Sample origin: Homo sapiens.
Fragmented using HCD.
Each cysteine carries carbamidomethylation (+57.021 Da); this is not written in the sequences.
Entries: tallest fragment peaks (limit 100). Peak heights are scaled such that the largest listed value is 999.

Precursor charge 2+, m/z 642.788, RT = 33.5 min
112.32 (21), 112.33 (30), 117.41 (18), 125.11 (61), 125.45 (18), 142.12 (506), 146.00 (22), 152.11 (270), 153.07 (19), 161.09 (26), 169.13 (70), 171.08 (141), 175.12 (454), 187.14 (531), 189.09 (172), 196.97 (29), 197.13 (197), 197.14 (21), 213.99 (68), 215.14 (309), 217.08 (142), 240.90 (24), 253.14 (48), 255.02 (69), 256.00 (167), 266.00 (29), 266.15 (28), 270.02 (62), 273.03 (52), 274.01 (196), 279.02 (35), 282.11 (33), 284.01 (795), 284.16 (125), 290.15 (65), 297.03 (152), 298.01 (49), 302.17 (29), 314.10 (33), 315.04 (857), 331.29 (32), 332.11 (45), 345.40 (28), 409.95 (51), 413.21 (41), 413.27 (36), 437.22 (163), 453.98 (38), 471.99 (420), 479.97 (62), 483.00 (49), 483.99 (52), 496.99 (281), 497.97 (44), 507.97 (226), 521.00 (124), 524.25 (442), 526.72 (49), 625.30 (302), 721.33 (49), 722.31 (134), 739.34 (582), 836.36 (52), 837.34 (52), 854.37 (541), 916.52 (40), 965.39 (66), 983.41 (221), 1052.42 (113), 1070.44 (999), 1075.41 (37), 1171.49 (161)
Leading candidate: LTSEDNTSFDR (secure)
Modifications: none
Formula: C52H81N15O23
Cleavages seen: 10 of 10
Neutral mass: 1283.561 Da
Assigned peaks:
161.09 int(TS-CO)
171.08 int(TS-H2O)
175.12 y1
187.14 a2
189.09 int(TS)
197.13 b2-H2O
215.14 b2
217.08 int(SE)
284.16 b3-H2O
290.15 y2
302.17 b3
314.10 int(SED-H2O)
332.11 int(SED)
413.21 b4-H2O
437.22 y3
524.25 y4
526.72 y9-H2O++
625.30 y5
721.33 y6-H2O
722.31 y6-NH3
739.34 y6
836.36 y7-H2O
837.34 y7-NH3
854.37 y7
965.39 y8-H2O
983.41 y8
1052.42 y9-H2O
1070.44 y9
1171.49 y10